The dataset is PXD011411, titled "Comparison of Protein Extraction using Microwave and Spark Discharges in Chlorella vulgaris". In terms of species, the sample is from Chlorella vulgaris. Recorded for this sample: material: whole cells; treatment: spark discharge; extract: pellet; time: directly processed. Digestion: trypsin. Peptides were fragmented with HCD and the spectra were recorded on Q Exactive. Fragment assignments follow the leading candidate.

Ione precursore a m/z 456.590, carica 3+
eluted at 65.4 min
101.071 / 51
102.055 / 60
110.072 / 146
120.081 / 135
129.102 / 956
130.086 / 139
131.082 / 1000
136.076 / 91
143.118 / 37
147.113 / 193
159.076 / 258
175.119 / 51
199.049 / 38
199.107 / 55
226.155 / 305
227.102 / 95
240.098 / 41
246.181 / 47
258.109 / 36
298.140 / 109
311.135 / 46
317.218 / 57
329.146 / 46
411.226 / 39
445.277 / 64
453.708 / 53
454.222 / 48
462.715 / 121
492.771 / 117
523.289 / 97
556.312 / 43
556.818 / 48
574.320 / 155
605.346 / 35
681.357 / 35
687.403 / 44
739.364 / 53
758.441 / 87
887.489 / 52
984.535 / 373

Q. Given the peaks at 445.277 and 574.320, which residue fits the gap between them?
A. Gap 129.043: glutamate (E), residue mass 129.043.

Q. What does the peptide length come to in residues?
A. Number of residues: 13.

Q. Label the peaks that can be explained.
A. 131.082 a2 | 129.102 y1-H2O | 984.535 y9 | 226.155 int(PK) | 159.076 b2 | 147.113 y1 | 574.320 y5 | 130.086 y1-NH3 | 492.771 y9 2+ | 298.140 int(PEA) | 523.289 int(PKPEA) | 227.102 int(PE) | 758.441 y7 | 445.277 y4 | 102.055 immonium E | 317.218 y3 | 199.107 int(PE-CO) | 887.489 y8 | 101.071 immonium Q | 556.818 y10 2+ | 246.181 y2 | 311.135 int(EQA-H2O) | 329.146 int(EQA) | 687.403 y6 | 556.312 y5-H2O | 240.098 int(EQ-H2O) | 411.226 int(PEAI) | 258.109 int(EQ) | 605.346 y11 2+ | 681.357 b7

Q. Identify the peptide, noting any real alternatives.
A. SAPKPEAIEQAVK - confident